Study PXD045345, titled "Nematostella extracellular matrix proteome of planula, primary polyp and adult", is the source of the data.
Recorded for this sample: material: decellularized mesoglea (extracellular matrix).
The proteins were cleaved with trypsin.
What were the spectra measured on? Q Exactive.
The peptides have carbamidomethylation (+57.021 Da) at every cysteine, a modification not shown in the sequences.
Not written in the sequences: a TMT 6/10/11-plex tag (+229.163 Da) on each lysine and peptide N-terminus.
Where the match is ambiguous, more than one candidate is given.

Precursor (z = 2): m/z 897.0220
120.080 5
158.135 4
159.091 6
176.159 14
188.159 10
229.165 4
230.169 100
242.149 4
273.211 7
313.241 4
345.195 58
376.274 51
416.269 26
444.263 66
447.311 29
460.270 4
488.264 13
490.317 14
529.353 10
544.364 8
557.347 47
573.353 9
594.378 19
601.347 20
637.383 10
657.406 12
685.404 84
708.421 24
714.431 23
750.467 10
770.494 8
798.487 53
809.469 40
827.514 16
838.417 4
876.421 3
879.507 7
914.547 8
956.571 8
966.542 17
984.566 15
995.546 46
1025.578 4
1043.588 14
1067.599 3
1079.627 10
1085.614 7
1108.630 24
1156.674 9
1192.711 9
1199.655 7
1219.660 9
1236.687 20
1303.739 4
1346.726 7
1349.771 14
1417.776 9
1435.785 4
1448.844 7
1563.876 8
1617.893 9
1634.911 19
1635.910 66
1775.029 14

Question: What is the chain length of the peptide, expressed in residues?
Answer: The peptide is 13 residues long.

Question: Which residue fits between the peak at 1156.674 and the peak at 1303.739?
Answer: Observed 147.065, residue mass 147.068, matched to phenylalanine (F).

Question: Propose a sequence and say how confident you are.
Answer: GGGSILLSELFNK [probable, 90%]

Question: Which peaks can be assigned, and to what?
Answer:
imm F: 120.080
intact tag: 230.169
y_1: 376.274
a_4: 460.270
b_4: 488.264
y_2: 490.317
a_5: 573.353
b_5: 601.347
y_3: 637.383
b_6: 714.431
y_4: 750.467
b_7: 827.514
y_5: 879.507
b_8: 914.547
y_6: 966.542
b_9-H2O: 1025.578
b_9: 1043.588
y_7: 1079.627
b_10: 1156.674
y_8: 1192.711
b_11: 1303.739
b_12: 1417.776
Probable second peptide in the scan: DVIQLWTNFAK (2+), giving b_2 444.263, y_2 447.311, b_3 557.347, y_3 594.378, b_4 685.404, y_4 708.421, b_5 798.487, y_5 809.469, b_6 984.566, y_6 995.546, b_7 1085.614, y_7 1108.630, b_8 1199.655, y_8 1236.687, b_9 1346.726, y_9 1349.771, y_10 1448.844